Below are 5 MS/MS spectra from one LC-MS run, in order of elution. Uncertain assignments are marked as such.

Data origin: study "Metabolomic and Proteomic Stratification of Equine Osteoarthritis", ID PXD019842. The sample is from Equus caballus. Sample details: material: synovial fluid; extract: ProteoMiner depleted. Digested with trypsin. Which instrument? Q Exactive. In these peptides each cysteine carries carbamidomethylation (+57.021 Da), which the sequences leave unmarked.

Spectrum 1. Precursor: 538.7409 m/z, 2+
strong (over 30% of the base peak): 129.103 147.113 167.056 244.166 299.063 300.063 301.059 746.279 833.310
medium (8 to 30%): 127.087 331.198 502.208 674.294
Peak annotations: 746.279 (b7), 833.310 (b8), 244.166 (y2), 129.103 (y1-H2O), 147.113 (y1), 331.198 (y3)
Call: QSCSPEGSPK (0.45) or none of these (0.55)

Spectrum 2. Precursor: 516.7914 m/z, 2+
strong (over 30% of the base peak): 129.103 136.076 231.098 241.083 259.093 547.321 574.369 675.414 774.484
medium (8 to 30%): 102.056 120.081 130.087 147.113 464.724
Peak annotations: 675.414 (y6), 574.369 (y5), 259.093 (b2), 231.098 (a2), 129.103 (y1-H2O), 774.484 (y7), 241.083 (b2-H2O), 130.087 (y1-NH3), 147.113 (y1), 102.056 (a1)
Call: EEVTGTLRK (0.99)
Explained intensity: 77%

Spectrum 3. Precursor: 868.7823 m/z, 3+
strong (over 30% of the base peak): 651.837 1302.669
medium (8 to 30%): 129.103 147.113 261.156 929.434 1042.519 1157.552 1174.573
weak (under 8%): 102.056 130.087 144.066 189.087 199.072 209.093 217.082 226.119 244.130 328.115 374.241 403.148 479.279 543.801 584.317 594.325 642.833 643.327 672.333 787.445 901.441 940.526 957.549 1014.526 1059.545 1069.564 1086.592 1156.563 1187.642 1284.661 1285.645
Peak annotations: 651.837 (y12 2+), 1302.669 (b12), 129.103 (y1-H2O), 147.113 (y1), 189.087 (internal ES-CO), 130.087 (y1-NH3), 643.327 (y12-NH3 2+), 1285.645 (b12-NH3), 217.082 (internal ES), 199.072 (internal ES-H2O), 642.833 (y12-H2O 2+), 102.056 (imm. E), 1284.661 (b12-H2O), 1069.564 (b10-H2O)
Call: NILITTNMVSSQNMANESNPLKGK (0.35) or KSLSASTVSTAQESFPSSLGHLQNK (0.10) or none of these (0.55)

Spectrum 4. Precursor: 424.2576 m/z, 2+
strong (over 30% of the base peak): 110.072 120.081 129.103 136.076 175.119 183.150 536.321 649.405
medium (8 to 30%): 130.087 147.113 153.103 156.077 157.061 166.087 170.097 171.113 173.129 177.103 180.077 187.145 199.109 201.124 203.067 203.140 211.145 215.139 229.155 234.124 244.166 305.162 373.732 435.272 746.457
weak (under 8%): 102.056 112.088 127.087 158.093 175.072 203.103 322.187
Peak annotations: 120.081 (imm. F), 536.321 (y4), 183.150 (internal PI-CO), 649.405 (y5), 175.119 (y1), 171.113 (a2), 199.109 (b2), 305.162 (y2-NH3), 746.457 (y6), 435.272 (y3), 373.732 (y6 2+), 211.145 (internal PI), 215.139 (internal IT), 187.145 (internal IT-CO), 158.093 (y1-NH3), 322.187 (y2), 112.088 (imm. R-NH3)
Call: TPITLFR (0.99)
Explained intensity: 57% | Protein match: Fibulin-7 (FBLN7, F6WD07) | Residues: 378-384 | Taxon: Equus caballus

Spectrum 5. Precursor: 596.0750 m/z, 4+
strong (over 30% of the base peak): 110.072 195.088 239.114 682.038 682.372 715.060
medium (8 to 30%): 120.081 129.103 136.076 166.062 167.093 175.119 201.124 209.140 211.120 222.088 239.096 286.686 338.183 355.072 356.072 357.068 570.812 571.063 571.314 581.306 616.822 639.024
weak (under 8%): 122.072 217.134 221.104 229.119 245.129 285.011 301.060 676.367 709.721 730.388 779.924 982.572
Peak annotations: 715.060 (y18 3+), 239.114 (b2), 682.372 (y17 3+ 13C), 682.038 (y17 3+), 110.072 (imm. H), 571.063 (y19 4+ 13C), 571.314 (y19 4+ 13C2), 570.812 (y19 4+), 286.686 (y4 2+), 581.306 (y9 2+), 639.024 (y16 3+), 175.119 (y1), 211.120 (a2), 338.183 (b3), 120.081 (imm. F), 201.124 (internal SL), 616.822 (y10 2+), 779.924 (y13 2+), 217.134 (internal PF-CO), 229.119 (internal VE), 221.104 (b2-H2O), 730.388 (y12 2+), 245.129 (internal PF)
Call: THVESLRVNLAPFSEELRQR (0.90)
Explained intensity: 70% | Protein match: Apolipoprotein A-I (APOA1, A0A9L0RR06) | Residues: 162-181 | Taxon: Equus caballus